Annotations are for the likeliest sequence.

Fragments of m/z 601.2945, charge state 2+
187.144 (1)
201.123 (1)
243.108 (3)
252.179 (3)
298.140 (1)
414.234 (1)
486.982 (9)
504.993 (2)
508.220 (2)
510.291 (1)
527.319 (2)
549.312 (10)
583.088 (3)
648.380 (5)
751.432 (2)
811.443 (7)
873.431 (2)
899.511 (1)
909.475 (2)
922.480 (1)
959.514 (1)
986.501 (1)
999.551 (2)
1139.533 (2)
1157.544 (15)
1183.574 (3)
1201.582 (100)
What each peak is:
m/z 201.123: a2+
m/z 1201.582: precursor+
Candidates, best first: {"LDLGEDYPSGK[Label:13C(6)15N(2)]": "low, 50%"}
Neutral mass: 1200.574 Da

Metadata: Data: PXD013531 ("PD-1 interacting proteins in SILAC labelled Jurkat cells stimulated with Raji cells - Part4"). The sample was prepared from Homo sapiens. The study identifies proteins that interact with PD-1 in Jurkat T cells expressing Twin-Strep-tagged PD-1 after contact with SILAC heavy-labelled Raji B cells, expressing or lacking PD-L1, that present the superantigen SEE. Cells were analysed before stimulation and after 2 min of stimulation, in three independent replicates. The sample: strain: Jurkat T cells with heavy-labelled Raji B cells; material: PD-1-OST affinity-purified complexes from cell lysate; extract: Strep-Tactin affinity purification. Enzymatic digestion was performed using trypsin. The experiment used Orbitrap Fusion Lumos as its mass spectrometer. Fragment m/z values are singly charged equivalents where a charge could be assigned, and as recorded otherwise.